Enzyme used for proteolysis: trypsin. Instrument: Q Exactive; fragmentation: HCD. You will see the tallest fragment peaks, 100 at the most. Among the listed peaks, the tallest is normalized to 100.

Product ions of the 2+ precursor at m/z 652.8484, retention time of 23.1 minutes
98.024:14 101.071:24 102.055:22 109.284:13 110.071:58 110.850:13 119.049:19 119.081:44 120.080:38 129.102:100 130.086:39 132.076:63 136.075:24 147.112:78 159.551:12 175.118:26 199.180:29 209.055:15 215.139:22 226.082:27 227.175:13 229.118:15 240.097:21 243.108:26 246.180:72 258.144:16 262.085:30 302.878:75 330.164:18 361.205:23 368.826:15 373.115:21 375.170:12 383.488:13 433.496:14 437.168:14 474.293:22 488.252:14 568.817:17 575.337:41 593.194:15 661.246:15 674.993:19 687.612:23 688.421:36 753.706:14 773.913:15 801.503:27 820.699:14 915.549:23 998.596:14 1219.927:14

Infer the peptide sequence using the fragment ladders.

The precursor, m/z 652.8484 with charge state 2+, has neutral mass 1303.682 Da.

y series | from C-terminus | start H2O + H+ (19.018):
y1 147.112: +128.094 = K
y2 246.180: +99.068 = V
y3 361.205: +115.025 = D
y4 474.293: +113.088 = L/I
y5 575.337: +101.044 = T
y6 688.421: +113.084 = L/I
y7 801.503: +113.082 = L/I
y8 915.549: +114.046 = N
From the last y ion up to MH+: 389.14 = residues not identified by this step

Result: [gap 389.14]NLLTLDVK, incomplete where a mass is shown. I and L are not distinguished.

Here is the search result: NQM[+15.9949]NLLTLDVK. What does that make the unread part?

- NQM[+15.9949]: calculated 389.137, observed 389.14
The peptide's calculated mass is 1303.681 Da.

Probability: 0.99
Explained peaks: 147.112 y1 +K | 246.180 y2 +V | 361.205 y3 +D | 474.293 y4 +L | 575.337 y5 +T | 688.421 y6 +L | 801.503 y7 +L | 915.549 y8 +N | 243.108 b2 +NQ | 129.102 y1-H2O | 130.086 y1-NH3 | 226.082 b2-NH3 | 373.115 b3-NH3 | 330.164 internal-TLD | 375.170 internal-M[+15.9949]NL | 488.252 internal-M[+15.9949]NLL | 101.071 immonium Q